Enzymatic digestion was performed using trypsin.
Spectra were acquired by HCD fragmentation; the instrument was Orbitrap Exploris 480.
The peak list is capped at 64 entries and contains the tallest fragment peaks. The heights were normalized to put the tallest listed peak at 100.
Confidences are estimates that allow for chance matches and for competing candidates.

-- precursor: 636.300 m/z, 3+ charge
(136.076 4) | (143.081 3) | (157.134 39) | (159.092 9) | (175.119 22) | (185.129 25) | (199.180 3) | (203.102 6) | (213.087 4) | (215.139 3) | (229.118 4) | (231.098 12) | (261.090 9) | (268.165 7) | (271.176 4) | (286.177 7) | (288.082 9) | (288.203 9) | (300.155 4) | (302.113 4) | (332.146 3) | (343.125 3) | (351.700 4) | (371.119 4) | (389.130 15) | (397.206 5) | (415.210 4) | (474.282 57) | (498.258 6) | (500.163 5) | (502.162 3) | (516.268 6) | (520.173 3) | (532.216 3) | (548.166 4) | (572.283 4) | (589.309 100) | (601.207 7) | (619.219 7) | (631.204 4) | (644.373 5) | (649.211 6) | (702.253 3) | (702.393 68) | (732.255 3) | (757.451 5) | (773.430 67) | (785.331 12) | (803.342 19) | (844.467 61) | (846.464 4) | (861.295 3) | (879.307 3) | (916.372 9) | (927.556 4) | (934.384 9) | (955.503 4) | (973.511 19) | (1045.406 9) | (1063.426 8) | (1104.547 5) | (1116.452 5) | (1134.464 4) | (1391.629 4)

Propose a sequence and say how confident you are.
- ALTETN[Deamidated]GDMEAAIDWLR, probability 95%

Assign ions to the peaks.
AA internal	143.081
a2	157.134
imm. W	159.092
y1	175.119
b2	185.129
TE-CO internal	203.102
TE-H2O internal	213.087
LT internal	215.139
ID internal	229.118
TE internal	231.098
ME internal	261.090
b3-H2O	268.165
y2-NH3	271.176
b3	286.177
N[Deamidated]GD internal	288.082
y2	288.203
AID internal	300.155
DW internal	302.113
TET internal	332.146
y5 2+	351.700
TN[Deamidated]GD internal	389.130
b4-H2O	397.206
y3	474.282
b5-H2O	498.258
b5	516.268
y4-NH3	572.283
y4	589.309
y5	702.393
y6	773.430
b8-H2O	785.331
b8	803.342
y7	844.467
b9-H2O	916.372
b9	934.384
y8-H2O	955.503
y8	973.511
b10-H2O	1045.406
b10	1063.426
y9	1104.547
b11-H2O	1116.452
b11	1134.464
y12	1391.629

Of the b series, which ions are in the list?
b2, b3, b5, b8, b9, b10 and b11.

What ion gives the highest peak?
That's y4 at m/z 589.309, in other words the last 4 residues (DWLR), charge 1+.

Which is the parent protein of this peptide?
Elongation factor Ts (tsf, A1B8E8), residues 25 to 41.

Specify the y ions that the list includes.
y1, y2, y3, y4, y5, y6, y7, y8, y9 and y12.